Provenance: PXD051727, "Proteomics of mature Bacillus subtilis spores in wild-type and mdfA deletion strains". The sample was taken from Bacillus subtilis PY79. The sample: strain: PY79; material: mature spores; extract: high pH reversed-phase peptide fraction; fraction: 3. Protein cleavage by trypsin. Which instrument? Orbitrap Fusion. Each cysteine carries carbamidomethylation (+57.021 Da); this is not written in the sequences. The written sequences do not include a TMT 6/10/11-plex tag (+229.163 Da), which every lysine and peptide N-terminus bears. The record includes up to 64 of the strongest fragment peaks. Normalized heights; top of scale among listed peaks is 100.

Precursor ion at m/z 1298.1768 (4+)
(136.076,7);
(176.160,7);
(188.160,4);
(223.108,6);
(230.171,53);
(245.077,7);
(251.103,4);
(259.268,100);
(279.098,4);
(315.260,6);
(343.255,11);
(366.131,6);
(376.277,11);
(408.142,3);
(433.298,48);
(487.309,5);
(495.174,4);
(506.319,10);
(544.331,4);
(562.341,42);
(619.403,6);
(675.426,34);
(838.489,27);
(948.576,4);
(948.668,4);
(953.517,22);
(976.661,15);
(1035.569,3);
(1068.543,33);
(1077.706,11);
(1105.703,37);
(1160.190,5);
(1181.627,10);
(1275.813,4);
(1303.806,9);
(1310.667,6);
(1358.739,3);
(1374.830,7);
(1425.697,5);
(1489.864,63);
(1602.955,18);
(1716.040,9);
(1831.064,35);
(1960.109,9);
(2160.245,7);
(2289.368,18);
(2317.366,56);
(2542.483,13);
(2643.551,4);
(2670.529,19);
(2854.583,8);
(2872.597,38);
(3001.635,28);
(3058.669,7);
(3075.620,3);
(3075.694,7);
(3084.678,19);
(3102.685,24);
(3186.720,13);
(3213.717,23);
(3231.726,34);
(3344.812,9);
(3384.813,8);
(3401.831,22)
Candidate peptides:
1. LYLKEPTADLLDEKPQQSDETELGISYDEIDDYLEGK, probability 99%
Modifications: only the fixed ones | Elemental formula: C220[13C]16H370N46[15N]4O79 | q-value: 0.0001 | Protein: NH(3)-dependent NAD(+) synthetase (nadE, P08164) | Position in protein: 203-239 | Organism: Bacillus subtilis | Stretches of unproven order: P6-T7, P15-Q16, S18-D19, I25-Y27
Peak annotations:
mz,ion
136.076,imm. Y
223.108,int(SY-28)
230.171,tag ion
245.077,int(DE)
251.103,int(SY)
279.098,int(YD)
315.260,a_1
343.255,b_1
366.131,int(SYD)
376.277,y_1
408.142,int(YDE)
433.298,y_2
487.309,int(KE)
495.174,int(SYDE)
506.319,b_2
544.331,y_3-18
562.341,y_3
619.403,b_3
675.426,y_4
838.489,y_5
948.668,a_4
953.517,y_6
976.661,b_4
1068.543,y_7
1077.706,a_5
1105.703,b_5
1181.627,y_8
1275.813,a_7
1303.806,b_7
1310.667,y_9
1374.830,b_8
1425.697,y_10
1489.864,b_9
1602.955,b_10
1716.040,b_11
1831.064,b_12
1960.109,b_13
2289.368,a_14
2317.366,b_14
2542.483,b_16
2670.529,b_17
2854.583,b_19-18
2872.597,b_19
3001.635,b_20
3084.678,b_21-18
3102.685,b_21
3213.717,b_22-18
3231.726,b_22
3344.812,b_23
3384.813,b_24-17
3401.831,b_24